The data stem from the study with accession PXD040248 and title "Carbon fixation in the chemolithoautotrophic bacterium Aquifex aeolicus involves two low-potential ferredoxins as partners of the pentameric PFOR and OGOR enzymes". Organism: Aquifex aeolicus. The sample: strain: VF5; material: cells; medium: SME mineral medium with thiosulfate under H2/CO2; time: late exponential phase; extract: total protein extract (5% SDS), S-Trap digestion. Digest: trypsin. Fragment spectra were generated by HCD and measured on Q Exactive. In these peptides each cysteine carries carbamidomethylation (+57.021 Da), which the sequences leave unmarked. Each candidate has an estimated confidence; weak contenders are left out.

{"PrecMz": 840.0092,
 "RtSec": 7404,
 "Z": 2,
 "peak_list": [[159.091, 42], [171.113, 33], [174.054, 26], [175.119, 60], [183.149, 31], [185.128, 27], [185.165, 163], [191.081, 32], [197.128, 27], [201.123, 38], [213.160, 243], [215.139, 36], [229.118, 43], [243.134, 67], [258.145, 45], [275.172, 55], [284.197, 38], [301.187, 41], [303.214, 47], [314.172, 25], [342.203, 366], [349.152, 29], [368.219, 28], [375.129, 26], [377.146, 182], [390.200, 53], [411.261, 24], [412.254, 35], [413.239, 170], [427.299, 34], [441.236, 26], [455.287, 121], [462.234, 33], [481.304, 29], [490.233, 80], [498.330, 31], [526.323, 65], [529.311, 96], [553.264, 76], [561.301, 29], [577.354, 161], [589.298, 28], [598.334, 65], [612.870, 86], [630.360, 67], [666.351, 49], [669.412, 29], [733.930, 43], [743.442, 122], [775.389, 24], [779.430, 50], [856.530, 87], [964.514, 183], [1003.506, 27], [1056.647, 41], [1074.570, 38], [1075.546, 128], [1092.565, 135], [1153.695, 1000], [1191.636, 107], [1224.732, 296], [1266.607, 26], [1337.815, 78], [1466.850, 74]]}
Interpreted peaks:
175.12: y1 +R
303.21: y2 +K
529.31: y4 +PE
630.36: y5 +T
743.44: y6 +L
856.53: y7 +I
1056.65: y9 +SL
1153.70: y10 +P
577.35: y10++
1224.73: y11 +A
612.87: y11++
1337.82: y12 +I
669.41: y12++
1466.85: y13 +E
733.93: y13++
213.16: b2 +LV
342.20: b3 +E
455.29: b4 +I
526.32: b5 +A
185.17: a2
498.33: a5
185.13: int IA
197.13: int LT-H2O
201.12: int SL
215.14: int LT
229.12: int VE
243.13: int EI
258.15: int EK
314.17: int EIA
411.26: int PSLI
413.24: int VEIA
441.24: int LTPE
Assignment: LVEIAPSLILTPEKR
Confidence: 0.99
Also possible: none
Monoisotopic mass: 1678.0029 Da
Precursor mass error: +0.6 ppm
Explained intensity: 68%
Bonds covered: 11 of 14
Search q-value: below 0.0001
Protein's organism: Aquifex aeolicus
Observed mass: 1678.004 Da